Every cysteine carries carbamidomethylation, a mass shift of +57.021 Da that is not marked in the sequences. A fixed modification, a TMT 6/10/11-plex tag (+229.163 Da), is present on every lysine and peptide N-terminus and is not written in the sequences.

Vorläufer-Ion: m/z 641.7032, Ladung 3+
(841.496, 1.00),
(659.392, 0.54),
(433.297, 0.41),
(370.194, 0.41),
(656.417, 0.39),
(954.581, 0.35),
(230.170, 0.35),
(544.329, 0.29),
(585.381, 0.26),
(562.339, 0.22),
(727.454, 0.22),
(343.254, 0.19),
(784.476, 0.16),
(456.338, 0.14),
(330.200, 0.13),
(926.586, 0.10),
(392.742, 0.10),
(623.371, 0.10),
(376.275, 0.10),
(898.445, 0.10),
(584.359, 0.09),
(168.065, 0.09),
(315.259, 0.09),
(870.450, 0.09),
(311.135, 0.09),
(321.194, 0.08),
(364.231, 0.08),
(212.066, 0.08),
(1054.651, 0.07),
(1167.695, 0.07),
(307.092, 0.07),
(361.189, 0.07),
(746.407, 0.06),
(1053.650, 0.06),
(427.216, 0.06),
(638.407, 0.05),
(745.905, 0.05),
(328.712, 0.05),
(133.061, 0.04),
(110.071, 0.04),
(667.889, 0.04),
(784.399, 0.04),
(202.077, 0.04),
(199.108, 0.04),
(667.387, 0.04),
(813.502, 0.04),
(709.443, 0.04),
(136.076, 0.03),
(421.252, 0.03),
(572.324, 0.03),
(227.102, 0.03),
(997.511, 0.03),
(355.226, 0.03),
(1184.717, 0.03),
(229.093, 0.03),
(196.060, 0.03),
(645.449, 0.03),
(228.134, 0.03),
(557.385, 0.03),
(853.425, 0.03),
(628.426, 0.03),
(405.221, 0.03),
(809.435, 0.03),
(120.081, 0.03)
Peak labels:
841.496	b7
659.392	y4
433.297	y2
370.194	y5-NH3^2
656.417	b4
954.581	b8
230.170	tag ion
544.329	y3-H2O
585.381	b3
562.339	y3
727.454	b5
343.254	b1
784.476	b6
456.338	b2
330.200	y4^2
926.586	a8
376.275	y1
315.259	a1
870.450	y6
311.135	internal VNN(-17.03)
321.194	y4-H2O^2
212.066	internal NN(-17.03)
1054.651	b9+i
1167.695	b10
1053.650	b9
427.216	y6-NH3^2
638.407	b4-H2O
199.108	internal PE-CO
813.502	a7
709.443	b5-H2O
227.102	internal PE
228.134	internal GGL
557.385	a3
853.425	y6-NH3
628.426	a4
ID: IIEAAGGLVNN(-17.03)PEGK (0.80); alternatively IIEAAGGLVN(-17.03)NPEGK (0.05)
The fragments leave the site open.

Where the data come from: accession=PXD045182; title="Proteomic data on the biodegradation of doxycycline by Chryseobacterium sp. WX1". The sample derives from Chryseobacterium sp. P567. Sample details: strain: WX1; material: cells; time: 24 h; medium: doxycycline degradation medium. Digestion: trypsin. Mass spectrometer: Orbitrap Exploris 480. Fragmentation method: HCD.